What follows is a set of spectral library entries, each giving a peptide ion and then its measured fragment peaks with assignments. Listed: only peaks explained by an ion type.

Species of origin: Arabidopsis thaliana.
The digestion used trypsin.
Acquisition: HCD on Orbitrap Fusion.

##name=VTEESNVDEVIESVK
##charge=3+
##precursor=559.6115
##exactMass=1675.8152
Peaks
147.1124, 18 y1
183.1124, 12 b2-H2O
201.1237, 18 b2
215.1040, 11 internal-VD
231.0973, 18 internal-TE
288.1755, 14 y5(2+)
312.1584, 16 b3-H2O
333.2143, 28 y3
444.2457, 13 y4-H2O
462.2581, 36 y4
575.3398, 100 y5
642.2646, 19 b6-H2O
660.2814, 34 b6
674.4084, 62 y6
803.4551, 39 y7
918.4805, 64 y8
//
Confidence: very high, 99%